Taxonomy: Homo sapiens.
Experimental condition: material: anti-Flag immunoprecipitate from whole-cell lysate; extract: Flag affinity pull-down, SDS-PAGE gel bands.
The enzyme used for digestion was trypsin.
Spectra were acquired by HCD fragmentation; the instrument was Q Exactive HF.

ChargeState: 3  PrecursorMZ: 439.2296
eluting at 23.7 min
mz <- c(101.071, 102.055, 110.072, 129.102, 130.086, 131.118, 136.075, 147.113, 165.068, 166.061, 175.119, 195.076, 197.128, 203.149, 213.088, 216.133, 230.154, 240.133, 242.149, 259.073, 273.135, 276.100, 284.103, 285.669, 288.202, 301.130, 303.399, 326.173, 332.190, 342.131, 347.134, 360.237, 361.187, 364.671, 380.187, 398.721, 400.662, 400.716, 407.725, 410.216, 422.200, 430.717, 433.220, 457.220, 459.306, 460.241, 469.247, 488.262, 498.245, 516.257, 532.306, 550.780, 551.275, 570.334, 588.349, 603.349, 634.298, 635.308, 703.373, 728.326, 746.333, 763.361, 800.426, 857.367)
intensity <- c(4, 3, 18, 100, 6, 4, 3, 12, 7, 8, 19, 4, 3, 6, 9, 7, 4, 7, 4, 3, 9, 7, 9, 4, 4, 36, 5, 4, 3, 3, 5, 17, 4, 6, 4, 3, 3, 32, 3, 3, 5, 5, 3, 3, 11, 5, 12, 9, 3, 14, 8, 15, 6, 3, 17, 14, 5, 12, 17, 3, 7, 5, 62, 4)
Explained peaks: {"y1 +R": 175.119, "y3 +GK": 360.237, "y4 +V": 459.306, "y4 2+": 230.154, "y5 +E": 588.349, "y6 +D": 703.373, "y7 +P": 800.426, "y7 2+": 400.716, "y8 2+ +H": 469.247, "y9 2+ +Y": 550.780, "y10 3+ +K": 410.216, "b2 +SK": 216.133, "b4 +YH": 516.257, "b6 +PD": 728.326, "b6 2+": 364.671, "b7 +E": 857.367, "y5-H2O": 570.334, "y5-H2O 2+": 285.669, "y8-H2O 2+": 460.241, "b3-H2O": 361.187, "b4-H2O": 498.245, "a4": 488.262, "precursor-H2O 3+": 433.220, "internal PD": 213.088, "internal YH-CO": 273.135, "internal YH": 301.130, "internal PDE": 342.131, "Imm-E": 102.055, "Imm-H": 110.072, "Imm-Y": 136.075}
Top hit: SKYHPDEVGKR (prob. 99%)
PTMs: none
Mass error: -0.8 ppm
Cleavages seen: 9 of 10
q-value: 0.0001
Protein match: Serrate RNA effector molecule homolog (SRRT, Q9BXP5)
Protein positions: 199-209
Measured neutral mass: 1314.667 Da
Stretches of unproven order: G9-K10